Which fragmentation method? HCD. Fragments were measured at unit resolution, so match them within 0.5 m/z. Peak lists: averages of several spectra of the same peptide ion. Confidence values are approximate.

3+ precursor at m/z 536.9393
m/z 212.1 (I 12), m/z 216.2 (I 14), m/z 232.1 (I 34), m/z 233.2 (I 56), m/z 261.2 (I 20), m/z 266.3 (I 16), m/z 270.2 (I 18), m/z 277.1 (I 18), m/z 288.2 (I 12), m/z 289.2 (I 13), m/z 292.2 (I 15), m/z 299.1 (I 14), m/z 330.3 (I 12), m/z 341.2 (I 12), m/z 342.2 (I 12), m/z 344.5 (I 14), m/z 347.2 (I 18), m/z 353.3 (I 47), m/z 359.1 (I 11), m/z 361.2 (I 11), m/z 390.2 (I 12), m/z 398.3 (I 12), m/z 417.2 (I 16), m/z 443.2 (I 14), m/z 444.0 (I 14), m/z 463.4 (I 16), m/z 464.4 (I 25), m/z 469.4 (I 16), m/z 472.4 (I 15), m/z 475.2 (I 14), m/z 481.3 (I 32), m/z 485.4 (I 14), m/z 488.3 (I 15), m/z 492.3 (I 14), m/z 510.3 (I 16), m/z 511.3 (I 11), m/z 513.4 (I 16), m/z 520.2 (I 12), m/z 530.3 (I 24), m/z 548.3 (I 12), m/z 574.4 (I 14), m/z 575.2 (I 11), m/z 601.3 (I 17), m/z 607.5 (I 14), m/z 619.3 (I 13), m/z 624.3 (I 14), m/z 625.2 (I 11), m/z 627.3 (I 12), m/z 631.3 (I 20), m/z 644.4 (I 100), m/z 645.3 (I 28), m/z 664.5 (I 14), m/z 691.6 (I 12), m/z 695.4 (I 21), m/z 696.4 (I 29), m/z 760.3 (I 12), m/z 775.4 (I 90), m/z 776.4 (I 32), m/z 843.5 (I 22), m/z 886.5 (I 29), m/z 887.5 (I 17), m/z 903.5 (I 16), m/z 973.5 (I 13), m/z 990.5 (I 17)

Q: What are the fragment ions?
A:
  266.3 y2 +L[Label:13C(6)]K
  353.3 y3 +S
  481.3 y4 +Q
  644.4 y5 +Y
  775.4 y6 +M
  903.5 y7 +Q
  990.5 y8 +S
  261.2 b2 +LF
  390.2 b3 +E
  548.3 b5 +GT
  619.3 b6 +A
  627.3 y5-NH3
  530.3 b5-H2O
  233.2 a2
  601.3 b6-H2O or y11-H2O++
  645.3 y5 M+1
  776.4 y6 M+1

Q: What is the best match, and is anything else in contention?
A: LFEGTASQMYQSL[Label:13C(6)]K
P(correct): 99%
Other possibilities: nothing close